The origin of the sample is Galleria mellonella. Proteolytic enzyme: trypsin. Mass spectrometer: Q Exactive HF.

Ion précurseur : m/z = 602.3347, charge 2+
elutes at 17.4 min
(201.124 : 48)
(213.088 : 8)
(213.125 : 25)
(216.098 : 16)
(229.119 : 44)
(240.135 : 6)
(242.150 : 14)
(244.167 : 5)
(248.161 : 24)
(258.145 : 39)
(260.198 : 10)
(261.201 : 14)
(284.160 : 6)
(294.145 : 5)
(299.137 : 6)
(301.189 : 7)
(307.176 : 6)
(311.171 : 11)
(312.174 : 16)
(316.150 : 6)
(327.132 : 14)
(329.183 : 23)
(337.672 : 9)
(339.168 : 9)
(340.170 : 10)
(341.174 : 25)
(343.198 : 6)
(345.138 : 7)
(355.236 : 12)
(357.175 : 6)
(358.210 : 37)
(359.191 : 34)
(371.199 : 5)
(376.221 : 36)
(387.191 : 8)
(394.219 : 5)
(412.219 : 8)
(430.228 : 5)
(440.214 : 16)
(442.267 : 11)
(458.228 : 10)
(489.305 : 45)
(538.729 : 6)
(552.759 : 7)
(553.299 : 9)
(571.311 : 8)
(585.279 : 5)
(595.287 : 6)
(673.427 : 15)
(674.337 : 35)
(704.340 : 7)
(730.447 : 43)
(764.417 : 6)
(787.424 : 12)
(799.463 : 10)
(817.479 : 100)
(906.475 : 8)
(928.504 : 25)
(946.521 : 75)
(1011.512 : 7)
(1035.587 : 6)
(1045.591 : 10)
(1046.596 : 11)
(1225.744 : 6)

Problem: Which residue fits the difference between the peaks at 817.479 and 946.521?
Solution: A residue mass of 129.043, that of glutamate (E), matches the observed gap of 129.042.

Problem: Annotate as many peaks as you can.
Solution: y2 +TK at 248.161; y3 +Q at 376.221; y4 +I at 489.305; y6 +AL at 673.427; y7 +G at 730.447; y8 +S at 817.479; y9 +E at 946.521; y10 +V at 1045.591; b3 +SAV at 258.145; b4 +E at 387.191; y3-H2O at 358.210; y3-NH3 at 359.191; y8-H2O at 799.463; y9-H2O at 928.504; b3-H2O at 240.135; internal-VE-CO at 201.124; internal-SGA at 216.098; internal-VE at 229.119; internal-IQ at 242.150; internal-VES at 316.150; internal-SGAL at 329.183; internal-IQT at 343.198; internal-LIQ at 355.236; y10 M+1 at 1046.596

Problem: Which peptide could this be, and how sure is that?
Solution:
  SAVESGALIQTK 0.99

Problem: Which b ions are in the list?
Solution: b3 and b4.